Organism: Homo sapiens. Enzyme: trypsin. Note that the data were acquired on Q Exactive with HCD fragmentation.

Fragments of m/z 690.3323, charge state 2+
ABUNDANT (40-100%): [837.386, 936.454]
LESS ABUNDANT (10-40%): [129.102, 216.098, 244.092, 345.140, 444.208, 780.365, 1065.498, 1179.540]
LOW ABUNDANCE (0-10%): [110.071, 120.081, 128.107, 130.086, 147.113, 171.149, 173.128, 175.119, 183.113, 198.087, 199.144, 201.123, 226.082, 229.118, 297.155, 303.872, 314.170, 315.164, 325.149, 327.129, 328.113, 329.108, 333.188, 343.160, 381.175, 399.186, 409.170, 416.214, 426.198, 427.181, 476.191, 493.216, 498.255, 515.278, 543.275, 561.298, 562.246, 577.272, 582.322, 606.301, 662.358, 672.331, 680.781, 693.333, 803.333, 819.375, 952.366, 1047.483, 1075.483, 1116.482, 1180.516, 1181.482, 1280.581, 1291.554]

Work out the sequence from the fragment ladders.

The precursor sits at m/z 690.3323 with charge 2+, so the neutral mass is 1378.650 Da.

Series: y; read from: C-terminus; start: water plus a proton (19.018):
y1 175.119: +156.101 = R
y3 333.188: +158.069 = possibly A + S, or G + T (order not shown)
y4 493.216: +160.028 = C(+57.02)
y5 606.301: +113.085 = L/I
y6 693.333: +87.032 = S
y7 780.365: +87.032 = S
y8 837.386: +57.021 = G
y9 936.454: +99.068 = V
y10 1065.498: +129.044 = E
y11 1179.540: +114.042 = N
y12 1280.581: +101.041 = T
The gap from the last y ion to the whole peptide (MH+) is 99.08, which corresponds to V

The b-ion series, read from the N-terminus, with a start of 1.007 (one proton):
b2 201.123: +200.116 = possibly L/I + S, or T + V (order not shown)
b3 315.164: +114.041 = N
b4 444.208: +129.044 = E
b5 543.275: +99.067 = V
b ion 1047.483: +504.208 = residues left unassigned
What is left from the last b ion to MH+ less water: 314.16 = possibly K + W (order not shown)

Reading, N- to C-terminus: VTNEVGSSLC[Carbamidomethyl][158.069 Da]R (unresolved stretches are given as masses). Mass does not tell L from I, so L stands for either.

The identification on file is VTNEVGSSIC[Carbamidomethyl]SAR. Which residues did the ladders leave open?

SA weighs 158.069, for the gap of 158.069.
Whole peptide: calculated 1378.651 Da, measured 1378.650.

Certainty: firm
Peak assignments: a2 at 173.128 | y1 at 175.119 | b2-H2O at 183.113 | TN-H2O internal at 198.087 | b2 at 201.123 | TN internal at 216.098 | NE-H2O internal at 226.082 | EV internal at 229.118 | NE internal at 244.092 | b3-H2O at 297.155 | b3 at 315.164 | NEV-H2O internal at 325.149 | TNE-H2O internal at 327.129 | y3 at 333.188 | NEV internal at 343.160 | TNE internal at 345.140 | a4 at 416.214 | b4-H2O at 426.198 | b4-NH3 at 427.181 | b4 at 444.208 | y4-NH3 at 476.191 | y4 at 493.216 | a5 at 515.278 | b5 at 543.275 | y5 at 606.301 | y6 at 693.333 | y7 at 780.365 | y8-H2O at 819.375 | y8 at 837.386 | y9 at 936.454 | b10 at 1047.483 | y10 at 1065.498 | y11 at 1179.540 | y12 at 1280.581